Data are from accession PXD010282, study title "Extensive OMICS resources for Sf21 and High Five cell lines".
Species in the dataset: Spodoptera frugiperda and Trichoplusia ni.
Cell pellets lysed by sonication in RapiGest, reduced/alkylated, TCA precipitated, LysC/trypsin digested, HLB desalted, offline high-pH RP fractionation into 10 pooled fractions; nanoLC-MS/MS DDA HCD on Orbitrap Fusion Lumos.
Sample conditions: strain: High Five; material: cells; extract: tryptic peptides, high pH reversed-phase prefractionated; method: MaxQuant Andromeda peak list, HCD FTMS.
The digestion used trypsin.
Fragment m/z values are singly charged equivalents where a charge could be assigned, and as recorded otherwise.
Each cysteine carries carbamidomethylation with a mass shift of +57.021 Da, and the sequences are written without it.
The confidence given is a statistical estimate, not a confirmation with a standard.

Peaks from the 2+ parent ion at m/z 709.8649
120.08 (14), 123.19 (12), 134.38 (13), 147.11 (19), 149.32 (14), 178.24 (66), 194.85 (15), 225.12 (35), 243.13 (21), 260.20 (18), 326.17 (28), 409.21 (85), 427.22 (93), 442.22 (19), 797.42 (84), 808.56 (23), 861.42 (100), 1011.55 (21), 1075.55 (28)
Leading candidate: (+42.01)-SITTLYYM(+15.99)QLK - 0.99
Elemental formula: C65H103N13O20S
Calculated monoisotopic mass: 1417.7163 Da
Bond coverage: 5 of 10
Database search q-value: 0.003
Order taken from the database: S1-I2, T4-L5, Y6-Q9
Fragment annotation: 147.11 y1 | 260.20 y2 | 861.42 y6 | 1075.55 y8 | 243.13 b2 | 797.42 y6-CH4SO | 1011.55 y8-CH4SO | 225.12 b2-H2O | 326.17 b3-H2O | 427.22 b4-H2O